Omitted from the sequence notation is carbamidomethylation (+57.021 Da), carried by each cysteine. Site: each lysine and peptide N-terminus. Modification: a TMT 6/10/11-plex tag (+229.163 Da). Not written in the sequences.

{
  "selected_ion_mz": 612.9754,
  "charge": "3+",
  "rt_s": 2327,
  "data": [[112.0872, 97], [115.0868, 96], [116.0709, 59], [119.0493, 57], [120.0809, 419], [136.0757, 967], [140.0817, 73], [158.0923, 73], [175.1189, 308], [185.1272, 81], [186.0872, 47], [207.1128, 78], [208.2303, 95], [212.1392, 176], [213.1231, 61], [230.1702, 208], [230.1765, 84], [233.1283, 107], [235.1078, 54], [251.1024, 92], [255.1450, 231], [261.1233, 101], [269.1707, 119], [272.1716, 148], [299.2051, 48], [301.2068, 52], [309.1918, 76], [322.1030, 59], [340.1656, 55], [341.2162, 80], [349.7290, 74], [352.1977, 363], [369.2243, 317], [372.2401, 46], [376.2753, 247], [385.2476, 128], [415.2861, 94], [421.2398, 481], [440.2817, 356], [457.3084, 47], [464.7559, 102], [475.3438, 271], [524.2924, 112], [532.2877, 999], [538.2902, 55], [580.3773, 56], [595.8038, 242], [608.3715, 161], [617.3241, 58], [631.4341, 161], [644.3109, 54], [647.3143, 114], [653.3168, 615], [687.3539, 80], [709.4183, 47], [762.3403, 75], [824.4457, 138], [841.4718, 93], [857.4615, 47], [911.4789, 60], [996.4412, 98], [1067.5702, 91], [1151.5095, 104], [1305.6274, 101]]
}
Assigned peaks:
mz,ion
112.0872,imm(R-NH3)
120.0809,imm(F)
136.0757,imm(Y)
158.0923,y1-NH3
175.1189,y1
207.1128,int SF-CO
230.1702,cleaved tag
233.1283,int YP-CO
235.1078,int SF
255.1450,y2-NH3
261.1233,int YP
269.1707,b3-NH3(2+)
272.1716,y2
301.2068,b1
352.1977,y3-NH3
369.2243,y3
421.2398,b6(2+)
440.2817,b2-NH3
457.3084,b2
464.7559,b7(2+)
532.2877,y4
538.2902,b8(2+)
595.8038,b9(2+)
608.3715,b4-NH3
644.3109,b10-H2O(2+)
647.3143,y5
653.3168,b10(2+)
709.4183,b5-NH3
762.3403,y6
824.4457,b6-NH3
841.4718,b6
911.4789,b7-NH3
996.4412,y8
1305.6274,b10
Rank 1: ARPATDSFDDYPPR - 99%
Matched intensity: 73%
Cleavages seen: 10 of 13
From protein: Eukaryotic translation initiation factor 4B (EIF4B, P23588)
Precursor neutral mass: 1835.904 Da
Order taken from the database: P3-D6

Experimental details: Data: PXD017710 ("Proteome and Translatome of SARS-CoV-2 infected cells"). The sample material stems from Homo sapiens. Conditions of this sample: run type: fraction series; material: cells; fraction: 2. Digested with trypsin. Which instrument and fragmentation? Q Exactive HF and HCD.